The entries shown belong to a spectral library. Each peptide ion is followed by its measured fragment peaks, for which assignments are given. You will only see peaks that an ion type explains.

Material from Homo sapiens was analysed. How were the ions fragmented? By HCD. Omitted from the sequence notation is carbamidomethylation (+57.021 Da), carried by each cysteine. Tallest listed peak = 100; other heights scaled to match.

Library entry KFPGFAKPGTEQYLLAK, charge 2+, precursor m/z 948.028
#1 129.103 [29] y1-H2O
#2 147.113 [5] y1
#3 155.082 [5] PG internal
#4 200.140 [5] y2-H2O
#5 218.151 [9] y2
#6 258.160 [3] b2-H2O
#7 276.171 [8] b2
#8 302.151 [17] FPG internal
#9 331.235 [12] y3
#10 373.188 [25] PGFA internal
#11 444.319 [6] y4
#12 449.219 [3] FPGF internal
#13 501.284 [29] PGFAK internal
#14 560.289 [3] b5-NH3
#15 577.315 [4] b5
#16 607.385 [4] y5
#17 624.357 [2] y11++
#18 648.353 [13] b6
#19 676.295 [3] PGTEQY internal
#20 726.371 [3] b13++
#21 776.448 [17] b7
#22 782.917 [7] b14++
#23 783.416 [7] b14++ M+1
#24 801.439 [3] y15-H2O++
#25 801.940 [3] y15-NH3++
#26 810.446 [100] y15++
#27 839.454 [9] b15++
#28 874.974 [9] b16++
#29 883.979 [19] y16++
#30 939.028 [5] parent-H2O++
#31 939.524 [10] parent-H2O++ M+1
#32 1022.553 [3] y9
#33 1101.604 [4] y10-H2O
#34 1119.609 [65] y10
#35 1247.702 [13] y11
#36 1288.681 [3] b12
#37 1318.741 [9] y12
#38 1522.833 [3] y14
#39 1564.812 [4] b14
#40 1619.891 [11] y15
Probability correct: 99%